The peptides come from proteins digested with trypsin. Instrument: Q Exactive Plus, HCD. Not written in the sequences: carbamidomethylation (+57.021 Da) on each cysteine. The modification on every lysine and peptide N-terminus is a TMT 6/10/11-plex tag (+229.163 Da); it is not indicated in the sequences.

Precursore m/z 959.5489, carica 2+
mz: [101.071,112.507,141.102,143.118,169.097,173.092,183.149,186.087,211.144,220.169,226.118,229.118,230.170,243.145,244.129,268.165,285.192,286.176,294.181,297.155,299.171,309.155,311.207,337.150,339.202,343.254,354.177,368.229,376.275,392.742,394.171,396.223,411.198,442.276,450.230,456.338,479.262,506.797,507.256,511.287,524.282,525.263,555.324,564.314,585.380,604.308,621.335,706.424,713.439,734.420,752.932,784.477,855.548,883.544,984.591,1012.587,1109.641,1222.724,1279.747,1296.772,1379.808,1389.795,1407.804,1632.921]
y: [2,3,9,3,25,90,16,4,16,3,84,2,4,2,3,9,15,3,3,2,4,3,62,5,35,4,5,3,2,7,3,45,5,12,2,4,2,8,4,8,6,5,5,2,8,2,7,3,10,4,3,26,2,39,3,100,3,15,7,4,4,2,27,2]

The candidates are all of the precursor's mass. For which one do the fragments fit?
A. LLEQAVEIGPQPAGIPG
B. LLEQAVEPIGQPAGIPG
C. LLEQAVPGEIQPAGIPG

Answer: B
Matched fragment ions of the b and y series: 13 for A, 15 for B and 12 for C.

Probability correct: 0.99
Interpreted peaks: Imm-Q (101.07), int(PA-CO) (141.10), int(PA) (169.10), y2 (173.09), int(PI-CO) (183.15), int(GQ) (186.09), int(PI) (211.14), int(QP) (226.12), int(VE) (229.12), whole tag (230.17), y3-H2O (268.17), y3 (286.18), int(QPA) (297.16), int(QAV) (299.17), int(PAGI) (339.20), b1 (343.25), int(GQPA) (354.18), int(PIGQ) (396.22), b2 (456.34), y6 (511.29), int(PIGQPA) (564.31), b3 (585.38), b4 (713.44), b5 (784.48), a6 (855.55), b6 (883.54), a7 (984.59), b7 (1012.59), b8 (1109.64), b9 (1222.72), b10 (1279.75), a11 (1379.81), b11-H2O (1389.80), b11 (1407.80), b14 (1632.92)